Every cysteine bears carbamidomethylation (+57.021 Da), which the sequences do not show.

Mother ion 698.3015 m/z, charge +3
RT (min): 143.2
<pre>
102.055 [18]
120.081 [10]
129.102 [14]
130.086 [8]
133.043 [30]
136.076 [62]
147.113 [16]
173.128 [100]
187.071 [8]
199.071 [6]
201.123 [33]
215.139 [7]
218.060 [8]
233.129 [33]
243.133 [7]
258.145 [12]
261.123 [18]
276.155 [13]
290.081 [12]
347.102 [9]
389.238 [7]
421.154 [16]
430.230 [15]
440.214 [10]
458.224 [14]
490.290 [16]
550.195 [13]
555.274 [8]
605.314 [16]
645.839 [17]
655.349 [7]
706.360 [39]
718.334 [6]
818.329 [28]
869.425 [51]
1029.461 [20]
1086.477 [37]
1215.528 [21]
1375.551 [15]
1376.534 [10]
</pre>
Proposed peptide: SLEGAPYCEGCYTDTLEK
Match confidence: near certain
Not ruled out: n/a
Monoisotopic mass: 2091.8765 Da; Precursor mass error: +2.9 ppm; Intensity explained: 94%; Bonds covered: 14 of 17; Species: Homo sapiens; Neutral mass: 2091.883 Da; Stretches of unproven order: S1-L2, E3-A5
What each peak is: Imm-E (102.06) | y1-H2O (129.10) | y1-NH3 (130.09) | Imm-C(cam) (133.04) | Imm-Y (136.08) | y1 (147.11) | a2 (173.13) | int. EG (187.07) | b2 (201.12) | int. TL (215.14) | int. GC (218.06) | int. PY-CO (233.13) | int. LE (243.13) | y2-H2O (258.15) | int. PY (261.12) | y2 (276.16) | int. CE (290.08) | int. CEG (347.10) | y3 (389.24) | int. PYC (421.15) | a5 (430.23) | b5-H2O (440.21) | b5 (458.22) | y4 (490.29) | int. PYCE (550.20) | b6 (555.27) | y5 (605.31) | y6 (706.36) | b7 (718.33) | y13++ (818.33) | y7 (869.43) | y8 (1029.46) | y9 (1086.48) | y10 (1215.53) | y11 (1375.55)

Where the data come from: Species sampled: Homo sapiens. Sample details: fraction: 07. The method of fragmentation was HCD.